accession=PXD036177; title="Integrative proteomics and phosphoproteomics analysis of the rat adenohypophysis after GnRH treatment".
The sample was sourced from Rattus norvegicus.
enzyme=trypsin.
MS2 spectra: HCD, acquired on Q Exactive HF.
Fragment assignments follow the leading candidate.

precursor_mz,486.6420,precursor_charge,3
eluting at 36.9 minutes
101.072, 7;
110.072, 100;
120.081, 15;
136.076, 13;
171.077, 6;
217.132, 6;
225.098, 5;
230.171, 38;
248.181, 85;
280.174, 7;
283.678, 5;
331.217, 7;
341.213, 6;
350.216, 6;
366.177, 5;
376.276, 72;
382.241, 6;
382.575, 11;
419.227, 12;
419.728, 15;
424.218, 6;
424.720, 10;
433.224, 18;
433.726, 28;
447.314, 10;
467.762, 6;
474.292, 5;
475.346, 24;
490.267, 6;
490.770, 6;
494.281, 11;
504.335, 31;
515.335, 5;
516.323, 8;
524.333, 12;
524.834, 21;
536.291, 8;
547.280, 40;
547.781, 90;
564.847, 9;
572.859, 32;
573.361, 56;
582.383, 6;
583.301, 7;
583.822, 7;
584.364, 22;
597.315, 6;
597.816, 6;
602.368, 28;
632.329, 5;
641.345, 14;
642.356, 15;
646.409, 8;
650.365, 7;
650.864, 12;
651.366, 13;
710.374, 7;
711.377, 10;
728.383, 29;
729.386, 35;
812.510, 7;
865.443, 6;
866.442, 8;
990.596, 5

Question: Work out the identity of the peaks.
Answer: [(376.276, "y1"), (230.171, "whole tag"), (504.335, "y3"), (602.368, "b4"), (584.364, "b4-H2O"), (447.314, "y2"), (646.409, "y5"), (812.510, "b6"), (515.335, "b3")]

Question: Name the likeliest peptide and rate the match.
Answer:
1. (+229.16)-AITSPLAAGAK(+229.16), very high, 99%

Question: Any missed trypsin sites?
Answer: None present.